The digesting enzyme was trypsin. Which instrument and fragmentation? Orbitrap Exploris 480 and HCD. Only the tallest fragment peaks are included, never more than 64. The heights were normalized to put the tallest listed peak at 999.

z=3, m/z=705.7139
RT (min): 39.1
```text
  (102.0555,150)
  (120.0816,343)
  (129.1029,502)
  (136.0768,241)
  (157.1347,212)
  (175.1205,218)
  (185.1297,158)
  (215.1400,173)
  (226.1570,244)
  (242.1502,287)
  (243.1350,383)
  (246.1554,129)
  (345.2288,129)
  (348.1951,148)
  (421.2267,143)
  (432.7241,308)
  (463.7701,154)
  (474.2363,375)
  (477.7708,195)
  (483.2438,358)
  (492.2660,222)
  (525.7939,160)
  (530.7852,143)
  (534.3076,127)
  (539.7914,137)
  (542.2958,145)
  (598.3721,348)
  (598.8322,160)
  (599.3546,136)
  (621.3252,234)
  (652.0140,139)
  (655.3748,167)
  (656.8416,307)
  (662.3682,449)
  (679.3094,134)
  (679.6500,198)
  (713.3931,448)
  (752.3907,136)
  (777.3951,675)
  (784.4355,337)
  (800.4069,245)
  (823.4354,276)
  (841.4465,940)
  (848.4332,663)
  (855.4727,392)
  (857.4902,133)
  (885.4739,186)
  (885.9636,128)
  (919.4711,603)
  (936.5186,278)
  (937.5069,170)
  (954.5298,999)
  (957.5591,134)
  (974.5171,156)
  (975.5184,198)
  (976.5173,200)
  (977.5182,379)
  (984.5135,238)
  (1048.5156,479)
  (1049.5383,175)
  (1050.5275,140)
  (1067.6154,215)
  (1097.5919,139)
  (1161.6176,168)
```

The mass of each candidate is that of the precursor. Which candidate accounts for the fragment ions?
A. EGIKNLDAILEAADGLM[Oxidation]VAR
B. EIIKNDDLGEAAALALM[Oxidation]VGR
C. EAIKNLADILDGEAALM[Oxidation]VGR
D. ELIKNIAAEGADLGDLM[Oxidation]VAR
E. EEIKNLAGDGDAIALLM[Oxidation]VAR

EGIKNLDAILEAADGLM[Oxidation]VAR, candidate A.

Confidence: 99%
Fragment assignments:
ion	m/z
b9	954.53
b8	841.45
y7	777.40
y8	848.43
y9	919.47
y10	1048.52
y6	662.37
y7-CH4SO	713.39
y9-CH4SO	855.47
internal LE	243.14
y6-CH4SO	598.37
y8-CH4SO	784.44
b9-H2O	936.52
b8-H2O	823.44
y10-CH4SO	984.51
y4	492.27
y1	175.12
b10	1067.62
internal AI-CO	157.13
b9²⁺	477.77
internal LE-CO	215.14
b9-NH3	937.51
b6	655.37
b10-NH3²⁺	525.79
b11²⁺	598.83
internal AI	185.13
a1	102.06
b5	542.30
b8²⁺	421.23
b7-H2O	752.39
y2	246.16
y3	345.23
b17²⁺	885.96
b10²⁺	534.31